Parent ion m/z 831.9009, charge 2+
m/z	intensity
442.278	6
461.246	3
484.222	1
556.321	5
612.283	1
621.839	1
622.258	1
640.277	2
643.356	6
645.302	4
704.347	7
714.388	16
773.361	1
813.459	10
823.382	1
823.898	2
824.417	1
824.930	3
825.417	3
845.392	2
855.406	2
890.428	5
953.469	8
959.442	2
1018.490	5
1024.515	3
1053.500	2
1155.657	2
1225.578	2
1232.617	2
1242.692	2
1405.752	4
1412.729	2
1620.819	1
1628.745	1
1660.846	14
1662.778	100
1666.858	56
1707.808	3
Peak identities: 1662.778 [p+]; 704.347 [y(6)+]; 890.428 [y(7)+]; 1018.490 [y(8)+]; 645.302 [b(5)+]; 461.246 [y(4)+]; 1232.617 [y(9)+]; 959.442 [b(7)+]; 773.361 [b(6)+]; 823.382 [p-NH3++]
Interpretation: C[+57.0215]AQAK[+86.0368]QWGWTQGR (40%); or none of these (60%)

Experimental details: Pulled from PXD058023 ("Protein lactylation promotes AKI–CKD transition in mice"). Sample: Mus musculus. The sample: material: kidney. Digestion: trypsin. Tandem mass spectra were obtained on timsTOF Pro. Multiply charged fragments may be listed at their singly charged m/z, since the data were charge-deconvoluted.